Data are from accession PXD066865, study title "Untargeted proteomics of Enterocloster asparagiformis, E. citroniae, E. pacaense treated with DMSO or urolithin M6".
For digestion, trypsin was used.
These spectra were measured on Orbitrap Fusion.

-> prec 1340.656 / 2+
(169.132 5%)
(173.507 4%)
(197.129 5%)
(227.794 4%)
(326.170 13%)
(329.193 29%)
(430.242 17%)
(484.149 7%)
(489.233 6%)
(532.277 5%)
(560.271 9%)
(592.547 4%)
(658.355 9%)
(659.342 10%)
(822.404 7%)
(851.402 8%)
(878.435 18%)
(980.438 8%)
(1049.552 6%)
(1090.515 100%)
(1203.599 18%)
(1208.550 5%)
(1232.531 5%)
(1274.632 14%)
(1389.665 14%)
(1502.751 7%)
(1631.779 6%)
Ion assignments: internal VP-CO = 169.132, internal VP = 197.129, internal PVE = 326.170, y3 = 329.193, y4 = 430.242, internal PVEY = 489.233, internal PVEYA = 560.271, y6 = 658.355, y8 = 878.435, y10 = 1090.515, y11 = 1203.599, y12 = 1274.632, y13 = 1389.665, y14 = 1502.751, y15 = 1631.779
Proposed sequence: VVPVEYAYQELDALPDGYEVTPGR
Assignment confidence: 90%
Competing matches: none
PTMs: none
Molecular formula: C122H182N28O40
Cleavages seen: 10 of 23
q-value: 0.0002
Protein match: Nucleotidyltransferase (ABID13_001923, A0AA41K4Y9)
Residues: 73-96
Species: Enterocloster citroniae
Precursor neutral mass: 2679.297 Da